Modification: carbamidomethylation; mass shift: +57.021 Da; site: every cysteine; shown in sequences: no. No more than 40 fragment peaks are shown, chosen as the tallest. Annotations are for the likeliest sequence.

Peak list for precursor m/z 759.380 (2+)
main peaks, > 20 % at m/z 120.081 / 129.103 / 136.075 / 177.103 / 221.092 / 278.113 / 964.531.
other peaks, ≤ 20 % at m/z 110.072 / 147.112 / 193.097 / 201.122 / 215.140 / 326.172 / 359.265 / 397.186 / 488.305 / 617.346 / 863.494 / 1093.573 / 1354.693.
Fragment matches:
  147.11 y1
  359.27 y3
  488.31 y4
  617.35 y5
  863.49 y7
  964.53 y8
  1093.57 y9
  1354.69 y12
  221.09 b2
  278.11 b3
  129.10 y1-18
  193.10 a2
  120.08 immonium F
  136.08 immonium Y
Candidates, best first:
#1 YGGFETFVEELVK (prob. 99%)
PTMs: none; Matched intensity: 86%; Bond coverage: 10 of 12; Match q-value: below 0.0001; From protein: Glycosyltransferase family 1 protein (IGS65_004000, A0AAX1K579); Location: 16-28; Taxon: Streptococcus mutans; Order not fixed by the main ion series: F7-V8, L11-V12

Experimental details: Sample species: Streptococcus mutans serotype C. Enzymatic digestion was performed using trypsin. Instrument: Q Exactive HF.